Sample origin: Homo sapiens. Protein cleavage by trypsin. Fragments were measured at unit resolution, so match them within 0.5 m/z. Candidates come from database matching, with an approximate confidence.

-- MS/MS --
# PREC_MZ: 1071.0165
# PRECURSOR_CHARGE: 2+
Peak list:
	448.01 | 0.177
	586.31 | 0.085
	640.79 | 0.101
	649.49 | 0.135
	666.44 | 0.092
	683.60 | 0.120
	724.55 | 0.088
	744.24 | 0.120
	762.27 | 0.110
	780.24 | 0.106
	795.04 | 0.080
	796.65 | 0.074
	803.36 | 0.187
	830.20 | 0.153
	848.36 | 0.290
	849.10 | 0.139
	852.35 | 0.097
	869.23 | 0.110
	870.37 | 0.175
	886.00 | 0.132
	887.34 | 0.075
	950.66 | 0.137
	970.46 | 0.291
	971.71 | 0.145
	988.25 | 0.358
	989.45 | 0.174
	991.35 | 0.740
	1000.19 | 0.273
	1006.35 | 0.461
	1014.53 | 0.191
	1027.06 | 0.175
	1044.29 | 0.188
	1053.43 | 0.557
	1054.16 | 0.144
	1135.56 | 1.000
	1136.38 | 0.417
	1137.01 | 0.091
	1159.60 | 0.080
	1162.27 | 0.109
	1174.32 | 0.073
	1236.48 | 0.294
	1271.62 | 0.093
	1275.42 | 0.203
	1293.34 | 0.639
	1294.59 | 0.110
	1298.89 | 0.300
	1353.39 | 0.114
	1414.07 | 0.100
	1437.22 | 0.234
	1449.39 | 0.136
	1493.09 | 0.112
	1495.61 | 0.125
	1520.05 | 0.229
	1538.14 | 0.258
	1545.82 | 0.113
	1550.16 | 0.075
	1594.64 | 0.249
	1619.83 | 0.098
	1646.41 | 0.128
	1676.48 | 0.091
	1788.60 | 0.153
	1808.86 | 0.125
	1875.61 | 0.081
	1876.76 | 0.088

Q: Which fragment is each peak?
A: {"y4": 448.01, "b7-H2O": 586.31, "b9-H2O": 830.20, "b9": 848.36, "y8": 852.35, "b10-H2O": 887.34, "b11-H2O": 988.25, "y20²⁺": 1000.19, "b11": 1006.35, "y11": 1135.56, "y11 iso1": 1136.38, "b13": 1174.32, "y12": 1236.48, "b14-H2O": 1271.62, "y13": 1293.34, "b17": 1594.64}

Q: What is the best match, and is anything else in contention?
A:
#1 AASADSTTE(me)GTPADGFTVLSTK (0.90)

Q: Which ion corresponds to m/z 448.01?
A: The ion y4 accounts for m/z 448.01: the last 4 residues (LSTK), charge 1+.

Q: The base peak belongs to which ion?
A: Assignment for m/z 1135.56: y11, i.e. the last 11 residues (PADGFTVLSTK), charge 1+.

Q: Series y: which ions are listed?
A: y4, y8, y11, y12, y13 and y20.

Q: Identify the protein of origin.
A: Core histone macro-H2A.1 (MACROH2A1, O75367), residues 168 to 189.